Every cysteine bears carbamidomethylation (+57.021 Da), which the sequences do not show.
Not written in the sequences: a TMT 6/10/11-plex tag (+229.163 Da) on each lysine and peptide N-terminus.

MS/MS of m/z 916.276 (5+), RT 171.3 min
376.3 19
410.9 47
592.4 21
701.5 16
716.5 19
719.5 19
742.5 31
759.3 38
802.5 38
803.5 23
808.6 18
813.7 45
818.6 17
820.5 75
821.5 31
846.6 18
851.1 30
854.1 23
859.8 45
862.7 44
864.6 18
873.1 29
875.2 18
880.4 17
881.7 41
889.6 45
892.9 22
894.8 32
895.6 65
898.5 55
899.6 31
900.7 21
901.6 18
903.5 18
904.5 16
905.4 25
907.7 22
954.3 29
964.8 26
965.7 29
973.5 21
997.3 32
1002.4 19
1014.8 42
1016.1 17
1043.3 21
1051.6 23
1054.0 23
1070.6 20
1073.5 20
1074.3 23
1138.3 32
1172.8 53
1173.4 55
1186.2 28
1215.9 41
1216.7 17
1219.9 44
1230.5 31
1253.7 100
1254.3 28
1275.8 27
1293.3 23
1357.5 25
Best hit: VFVGGLSPDTSEEQIKEYFGAFGEIENIELPMDTK 90%
Theoretical neutral mass: 4576.3543 Da | Protein match: Heterogeneous nuclear ribonucleoprotein D-like (HNRNPDL, O14979) | Location: 235-269 | Organism: Homo sapiens | Observed mass: 4576.344 Da | Order taken from the database: V1-L6, P8-E17, G20-A21, G23-L30, P31-M32, D33-T34
Assignments:
376.3 19 y1
410.9 47 y5^2
592.4 21 y3
701.5 16 unknown
716.5 19 unknown
719.5 19 unknown
742.5 31 unknown
759.3 38 unknown
802.5 38 b6
803.5 23 b6 iso1
808.6 18 unknown
813.7 45 unknown
818.6 17 unknown
820.5 75 y5
821.5 31 y5 iso1
846.6 18 unknown
851.1 30 unknown
854.1 23 unknown
859.8 45 y13^2
862.7 44 unknown
864.6 18 unknown
873.1 29 unknown
875.2 18 unknown
880.4 17 unknown
881.7 41 unknown
889.6 45 b7
892.9 22 unknown
894.8 32 unknown
895.6 65 unknown
898.5 55 unknown
899.6 31 unknown
900.7 21 unknown
901.6 18 unknown
903.5 18 unknown
904.5 16 unknown
905.4 25 unknown
907.7 22 unknown
954.3 29 unknown
964.8 26 unknown
965.7 29 unknown
973.5 21 unknown
997.3 32 y16^2
1002.4 19 unknown
1014.8 42 unknown
1016.1 17 unknown
1043.3 21 unknown
1051.6 23 unknown
1054.0 23 unknown
1070.6 20 y17^2
1073.5 20 unknown
1074.3 23 unknown
1138.3 32 b17^2
1172.8 53 unknown
1173.4 55 unknown
1186.2 28 unknown
1215.9 41 unknown
1216.7 17 unknown
1219.9 44 b18^2
1230.5 31 y28^3
1253.7 100 unknown
1254.3 28 unknown
1275.8 27 unknown
1293.3 23 b19^2
1357.5 25 b21^2

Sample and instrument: The sample originates from Homo sapiens. The digest was prepared with trypsin. How were the spectra acquired? On Orbitrap Fusion Lumos, using CID. Expect fragment mass errors of up to 0.5 m/z.